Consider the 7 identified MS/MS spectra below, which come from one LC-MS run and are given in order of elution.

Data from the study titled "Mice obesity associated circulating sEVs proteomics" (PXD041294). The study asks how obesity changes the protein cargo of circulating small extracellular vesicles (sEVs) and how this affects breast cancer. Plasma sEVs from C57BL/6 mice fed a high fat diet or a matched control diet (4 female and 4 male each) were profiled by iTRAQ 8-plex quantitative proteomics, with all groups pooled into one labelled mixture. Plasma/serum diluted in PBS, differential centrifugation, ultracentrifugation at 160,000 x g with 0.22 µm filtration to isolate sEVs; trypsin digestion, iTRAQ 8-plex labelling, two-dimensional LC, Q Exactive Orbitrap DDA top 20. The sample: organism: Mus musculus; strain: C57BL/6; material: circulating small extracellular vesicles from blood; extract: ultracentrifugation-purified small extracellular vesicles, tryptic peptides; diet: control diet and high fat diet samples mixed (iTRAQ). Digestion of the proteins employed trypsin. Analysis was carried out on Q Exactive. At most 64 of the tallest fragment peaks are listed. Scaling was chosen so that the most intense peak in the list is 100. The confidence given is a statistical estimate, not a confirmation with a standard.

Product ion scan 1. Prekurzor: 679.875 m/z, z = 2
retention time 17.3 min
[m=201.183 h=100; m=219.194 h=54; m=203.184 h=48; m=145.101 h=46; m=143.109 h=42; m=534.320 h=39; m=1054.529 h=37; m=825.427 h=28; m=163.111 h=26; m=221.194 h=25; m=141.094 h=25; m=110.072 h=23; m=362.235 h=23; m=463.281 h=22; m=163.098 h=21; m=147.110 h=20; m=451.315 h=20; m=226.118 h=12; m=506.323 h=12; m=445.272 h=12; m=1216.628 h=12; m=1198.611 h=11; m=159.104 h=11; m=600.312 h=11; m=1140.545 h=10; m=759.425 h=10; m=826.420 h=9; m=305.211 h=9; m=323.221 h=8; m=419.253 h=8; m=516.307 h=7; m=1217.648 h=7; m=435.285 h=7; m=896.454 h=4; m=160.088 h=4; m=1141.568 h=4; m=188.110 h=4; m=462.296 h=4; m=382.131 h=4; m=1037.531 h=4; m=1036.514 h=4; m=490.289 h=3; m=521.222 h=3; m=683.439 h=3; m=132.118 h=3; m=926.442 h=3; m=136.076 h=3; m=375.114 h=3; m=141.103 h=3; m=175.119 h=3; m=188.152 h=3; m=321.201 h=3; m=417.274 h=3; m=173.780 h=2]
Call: [+304.2054]-GTAPQC[+45.9877]K[+304.2054], 0.90
Fragment matches:
451.32,y1 +K[+304.2054]
600.31,y2 +C[+45.9877]
825.43,y4 +PQ
896.45,y5 +A
362.24,b1 +[+304.2054]-G
463.28,b2 +T
534.32,b3 +A
759.43,b5 +PQ
445.27,b2-H2O
516.31,b3-H2O
435.29,a2
506.32,a3
375.11,int PQC[+45.9877]
305.21,whole tag

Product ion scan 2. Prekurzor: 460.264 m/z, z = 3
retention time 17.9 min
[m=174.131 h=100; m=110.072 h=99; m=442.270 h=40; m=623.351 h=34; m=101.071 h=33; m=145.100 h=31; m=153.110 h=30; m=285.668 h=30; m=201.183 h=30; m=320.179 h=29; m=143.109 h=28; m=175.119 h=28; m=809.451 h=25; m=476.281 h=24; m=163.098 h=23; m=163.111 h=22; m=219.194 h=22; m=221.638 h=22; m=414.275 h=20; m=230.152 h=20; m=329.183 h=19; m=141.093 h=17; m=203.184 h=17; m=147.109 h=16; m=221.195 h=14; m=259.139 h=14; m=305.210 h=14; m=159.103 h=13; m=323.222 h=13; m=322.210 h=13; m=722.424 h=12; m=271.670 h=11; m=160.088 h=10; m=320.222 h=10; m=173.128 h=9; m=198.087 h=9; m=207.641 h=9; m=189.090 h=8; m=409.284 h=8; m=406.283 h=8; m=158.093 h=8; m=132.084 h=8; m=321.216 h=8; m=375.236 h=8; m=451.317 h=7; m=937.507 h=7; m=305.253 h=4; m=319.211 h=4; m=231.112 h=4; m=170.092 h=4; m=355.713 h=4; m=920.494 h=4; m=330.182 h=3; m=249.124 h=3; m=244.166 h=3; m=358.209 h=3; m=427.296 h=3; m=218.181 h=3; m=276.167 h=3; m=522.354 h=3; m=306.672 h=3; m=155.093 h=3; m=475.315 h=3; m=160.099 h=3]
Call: [+304.2054]-HQSVFTVTR, 0.99
Share of listed intensity explained: 46%
Order taken from the database: none
Fragment matches:
175.12,y1 +R
276.17,y2 +T
375.24,y3 +V
476.28,y4 +T
623.35,y5 +F
722.42,y6 +V
809.45,y7 +S
937.51,y8 +Q
442.27,b1 +[+304.2054]-H
221.64,b1(2+)
285.67,b2(2+) +Q
329.18,b3(2+) +S
158.09,y1-NH3
259.14,y2-NH3
358.21,y3-NH3
920.49,y8-NH3
320.18,b3-H2O(2+)
414.28,a1
231.11,int FT-H2O
249.12,int FT
101.07,immonium Q
110.07,immonium H
305.21,whole tag

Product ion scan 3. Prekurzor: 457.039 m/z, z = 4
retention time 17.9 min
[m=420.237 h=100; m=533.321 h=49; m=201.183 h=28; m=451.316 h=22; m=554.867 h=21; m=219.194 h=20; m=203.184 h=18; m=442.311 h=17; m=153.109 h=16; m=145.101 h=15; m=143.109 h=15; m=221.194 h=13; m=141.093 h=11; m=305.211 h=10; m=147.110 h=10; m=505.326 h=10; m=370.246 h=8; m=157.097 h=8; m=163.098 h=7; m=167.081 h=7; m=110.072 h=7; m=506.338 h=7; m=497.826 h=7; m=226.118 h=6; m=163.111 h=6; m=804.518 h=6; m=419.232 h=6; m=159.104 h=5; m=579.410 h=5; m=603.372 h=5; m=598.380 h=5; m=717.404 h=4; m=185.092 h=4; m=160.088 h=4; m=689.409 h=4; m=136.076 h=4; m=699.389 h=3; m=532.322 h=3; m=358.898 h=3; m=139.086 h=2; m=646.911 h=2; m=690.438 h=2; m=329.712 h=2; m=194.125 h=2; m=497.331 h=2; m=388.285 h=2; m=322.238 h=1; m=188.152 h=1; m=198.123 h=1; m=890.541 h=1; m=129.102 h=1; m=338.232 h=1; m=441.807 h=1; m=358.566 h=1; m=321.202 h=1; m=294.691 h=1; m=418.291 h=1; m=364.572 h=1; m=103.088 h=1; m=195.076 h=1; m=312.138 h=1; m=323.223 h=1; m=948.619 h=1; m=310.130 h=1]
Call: [+304.2054]-DLPSPQK[+304.2054]K[+304.2054], 0.99
Share of listed intensity explained: 55%
Order taken from the database: none
Fragment matches:
451.32,y1 +K[+304.2054]
442.31,y2(2+) +K[+304.2054]
506.34,y3(2+) +Q
554.87,y4(2+) +P
370.25,y4(3+)
598.38,y5(2+) +S
646.91,y6(2+) +P
420.24,b1 +[+304.2054]-D
533.32,b2 +L
717.40,b4 +PS
497.83,y3-NH3(2+)
699.39,b4-H2O
505.33,a2
689.41,a4
157.10,int PS-CO
167.08,int PS-H2O
185.09,int PS
198.12,int PQ-CO
226.12,int PQ
305.21,whole tag

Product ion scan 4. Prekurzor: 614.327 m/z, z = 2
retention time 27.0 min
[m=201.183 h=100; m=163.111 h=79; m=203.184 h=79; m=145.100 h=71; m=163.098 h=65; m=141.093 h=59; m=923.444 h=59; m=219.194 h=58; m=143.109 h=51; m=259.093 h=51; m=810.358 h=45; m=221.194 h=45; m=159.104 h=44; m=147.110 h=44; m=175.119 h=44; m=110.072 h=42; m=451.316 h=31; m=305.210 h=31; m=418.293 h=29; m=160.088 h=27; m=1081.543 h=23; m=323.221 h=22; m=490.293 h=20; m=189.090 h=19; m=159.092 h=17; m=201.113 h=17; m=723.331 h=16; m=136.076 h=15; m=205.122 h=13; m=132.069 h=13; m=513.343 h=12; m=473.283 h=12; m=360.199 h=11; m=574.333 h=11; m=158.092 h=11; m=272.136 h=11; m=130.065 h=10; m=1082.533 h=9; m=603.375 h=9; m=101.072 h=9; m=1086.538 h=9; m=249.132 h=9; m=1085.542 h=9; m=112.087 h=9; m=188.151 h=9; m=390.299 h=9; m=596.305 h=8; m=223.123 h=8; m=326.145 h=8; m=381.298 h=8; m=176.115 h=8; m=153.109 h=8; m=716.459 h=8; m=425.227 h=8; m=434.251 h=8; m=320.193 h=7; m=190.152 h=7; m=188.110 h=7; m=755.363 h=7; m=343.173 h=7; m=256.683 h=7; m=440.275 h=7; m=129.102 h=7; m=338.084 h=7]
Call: [+304.2054]-ISC[+45.9877]TIANR, 0.90
Fragment matches:
175.12,y1 +R
360.20,y3 +AN
473.28,y4 +I
574.33,y5 +T
723.33,y6 +C[+45.9877]
810.36,y7 +S
418.29,b1 +[+304.2054]-I
755.36,b4 +SC[+45.9877]T
158.09,y1-NH3
272.14,y2-NH3
343.17,y3-NH3
390.30,a1
112.09,immonium R-NH3

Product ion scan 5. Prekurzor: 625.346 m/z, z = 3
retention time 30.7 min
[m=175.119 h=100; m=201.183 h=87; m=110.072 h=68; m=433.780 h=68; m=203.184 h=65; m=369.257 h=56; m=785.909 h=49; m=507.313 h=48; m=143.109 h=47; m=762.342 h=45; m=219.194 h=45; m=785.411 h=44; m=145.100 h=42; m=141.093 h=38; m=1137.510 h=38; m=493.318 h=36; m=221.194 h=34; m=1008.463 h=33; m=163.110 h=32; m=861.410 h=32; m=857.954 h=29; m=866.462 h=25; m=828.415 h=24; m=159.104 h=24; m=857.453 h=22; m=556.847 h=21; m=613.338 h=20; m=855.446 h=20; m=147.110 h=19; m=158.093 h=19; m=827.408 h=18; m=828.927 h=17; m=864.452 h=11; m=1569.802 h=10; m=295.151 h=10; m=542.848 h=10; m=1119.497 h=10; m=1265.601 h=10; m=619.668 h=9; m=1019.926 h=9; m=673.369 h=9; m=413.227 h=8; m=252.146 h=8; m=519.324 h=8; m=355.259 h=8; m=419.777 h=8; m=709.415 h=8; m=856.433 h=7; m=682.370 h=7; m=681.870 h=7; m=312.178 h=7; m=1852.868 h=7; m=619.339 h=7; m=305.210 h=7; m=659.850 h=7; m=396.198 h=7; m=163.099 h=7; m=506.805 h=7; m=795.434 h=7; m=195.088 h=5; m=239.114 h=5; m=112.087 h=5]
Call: [+304.2054]-K[+304.2054]EFVC[+45.9877]TVTHR, 0.90
Fragment matches:
175.12,y1 +R
312.18,y2 +H
413.23,y3 +T
613.34,y5 +TV
762.34,y6 +C[+45.9877]
861.41,y7 +V
1008.46,y8 +F
1137.51,y9 +E
369.26,b1(2+) +[+304.2054]-K[+304.2054]
433.78,b2(2+) +E
507.31,b3(2+) +F
556.85,b4(2+) +V
681.87,b6(2+) +C[+45.9877]T
158.09,y1-NH3
295.15,y2-NH3
396.20,y3-NH3
1119.50,y9-H2O
673.37,b6-NH3(2+)
619.34,prec-H2O(3+)
619.67,prec-NH3(3+)
239.11,int TH
110.07,immonium H
112.09,immonium R-NH3
305.21,whole tag
682.37,b6(2+) 13C

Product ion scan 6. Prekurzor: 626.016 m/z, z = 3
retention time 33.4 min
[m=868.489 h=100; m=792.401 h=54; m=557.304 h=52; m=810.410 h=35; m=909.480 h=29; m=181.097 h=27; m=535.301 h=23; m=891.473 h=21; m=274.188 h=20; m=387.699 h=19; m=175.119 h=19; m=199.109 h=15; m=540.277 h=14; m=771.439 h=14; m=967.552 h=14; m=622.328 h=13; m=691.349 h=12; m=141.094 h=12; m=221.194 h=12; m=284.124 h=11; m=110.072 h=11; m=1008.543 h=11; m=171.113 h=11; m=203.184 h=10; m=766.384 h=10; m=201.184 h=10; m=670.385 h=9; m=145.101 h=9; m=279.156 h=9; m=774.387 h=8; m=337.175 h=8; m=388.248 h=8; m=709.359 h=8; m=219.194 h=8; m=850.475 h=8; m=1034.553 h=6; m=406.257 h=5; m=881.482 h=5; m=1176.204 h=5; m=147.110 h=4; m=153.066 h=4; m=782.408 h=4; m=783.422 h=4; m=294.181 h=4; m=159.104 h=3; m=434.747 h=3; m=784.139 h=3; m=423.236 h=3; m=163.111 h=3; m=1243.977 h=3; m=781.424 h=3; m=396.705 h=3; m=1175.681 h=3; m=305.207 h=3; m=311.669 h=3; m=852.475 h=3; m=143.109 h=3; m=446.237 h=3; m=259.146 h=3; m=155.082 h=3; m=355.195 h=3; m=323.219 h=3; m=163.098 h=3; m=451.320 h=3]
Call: [+304.2054]-TESSTVVPTLPGEVR, 0.99
Share of listed intensity explained: 72%
Order taken from the database: P11-E13
Fragment matches:
175.12,y1 +R
274.19,y2 +V
557.30,y5 +PGE
279.16,y5(2+)
670.39,y6 +L
771.44,y7 +T
868.49,y8 +P
434.75,y8(2+)
967.55,y9 +V
406.26,b1 +[+304.2054]-T
535.30,b2 +E
622.33,b3 +S
709.36,b4 +S
810.41,b5 +T
909.48,b6 +V
1008.54,b7 +V
540.28,y5-NH3
850.48,y8-H2O
691.35,b4-H2O
792.40,b5-H2O
891.47,b6-H2O
881.48,a6
155.08,int PG
171.11,int PT-CO
181.10,int PT-H2O
199.11,int PT
284.12,int PGE

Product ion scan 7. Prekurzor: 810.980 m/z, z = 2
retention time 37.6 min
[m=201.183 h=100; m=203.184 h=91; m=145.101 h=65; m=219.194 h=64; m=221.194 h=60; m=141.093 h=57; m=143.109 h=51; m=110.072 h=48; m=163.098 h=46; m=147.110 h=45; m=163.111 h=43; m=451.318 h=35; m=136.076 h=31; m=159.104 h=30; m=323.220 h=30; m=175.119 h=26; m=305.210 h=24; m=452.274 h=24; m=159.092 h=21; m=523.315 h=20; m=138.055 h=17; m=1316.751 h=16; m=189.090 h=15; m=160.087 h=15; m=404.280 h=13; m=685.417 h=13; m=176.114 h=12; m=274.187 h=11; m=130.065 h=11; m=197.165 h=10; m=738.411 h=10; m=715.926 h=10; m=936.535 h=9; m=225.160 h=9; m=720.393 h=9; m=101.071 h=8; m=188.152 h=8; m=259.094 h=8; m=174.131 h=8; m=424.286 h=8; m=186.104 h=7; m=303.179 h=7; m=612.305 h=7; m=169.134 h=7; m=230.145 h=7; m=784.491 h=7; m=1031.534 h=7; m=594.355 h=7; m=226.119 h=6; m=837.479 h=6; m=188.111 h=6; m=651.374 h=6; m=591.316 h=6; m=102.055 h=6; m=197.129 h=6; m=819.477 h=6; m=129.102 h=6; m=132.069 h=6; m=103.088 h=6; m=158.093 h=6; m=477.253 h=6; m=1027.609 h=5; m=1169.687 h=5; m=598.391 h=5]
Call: [+304.2054]-FAAGSVVSFK[+304.2054], 0.90
Share of listed intensity explained: 16%
Order taken from the database: none
Fragment matches:
451.32,y1 +K[+304.2054]
598.39,y2 +F
685.42,y3 +S
784.49,y4 +V
1027.61,y7 +GSV
1169.69,y9 +AA
452.27,b1 +[+304.2054]-F
523.32,b2 +A
594.36,b3 +A
651.37,b4 +G
738.41,b5 +S
837.48,b6 +V
936.54,b7 +V
720.39,b5-H2O
819.48,b6-H2O
424.29,a1
305.21,whole tag